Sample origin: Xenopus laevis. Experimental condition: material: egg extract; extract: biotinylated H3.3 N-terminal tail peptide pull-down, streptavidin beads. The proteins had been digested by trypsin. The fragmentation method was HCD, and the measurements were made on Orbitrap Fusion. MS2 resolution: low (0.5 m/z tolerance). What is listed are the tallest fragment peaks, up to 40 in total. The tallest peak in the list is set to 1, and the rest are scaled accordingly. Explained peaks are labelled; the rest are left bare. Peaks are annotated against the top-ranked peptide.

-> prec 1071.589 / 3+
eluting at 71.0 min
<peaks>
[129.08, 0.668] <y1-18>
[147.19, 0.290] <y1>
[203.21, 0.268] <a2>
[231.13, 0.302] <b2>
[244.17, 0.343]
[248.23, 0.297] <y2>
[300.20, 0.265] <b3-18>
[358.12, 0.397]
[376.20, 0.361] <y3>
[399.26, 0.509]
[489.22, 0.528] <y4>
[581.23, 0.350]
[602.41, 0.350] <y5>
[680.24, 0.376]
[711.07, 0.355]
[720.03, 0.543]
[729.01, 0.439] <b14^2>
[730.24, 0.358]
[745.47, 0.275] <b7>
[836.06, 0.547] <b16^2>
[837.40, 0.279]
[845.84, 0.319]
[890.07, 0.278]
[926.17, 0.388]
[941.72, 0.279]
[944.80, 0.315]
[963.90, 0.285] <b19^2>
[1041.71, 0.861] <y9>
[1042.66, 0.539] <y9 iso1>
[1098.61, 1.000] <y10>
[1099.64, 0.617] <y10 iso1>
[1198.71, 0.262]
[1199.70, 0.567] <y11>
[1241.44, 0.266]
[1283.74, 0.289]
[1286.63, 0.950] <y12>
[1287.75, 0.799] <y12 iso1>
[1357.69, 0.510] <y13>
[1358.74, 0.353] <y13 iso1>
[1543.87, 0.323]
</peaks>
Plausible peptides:
- VMSVVQTKPVQTSAITGQASTGPLTQIIQTK 99%
Theoretical neutral mass: 3211.7486 Da
Matched intensity: 64%
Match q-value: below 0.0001
Precursor neutral mass: 3211.745 Da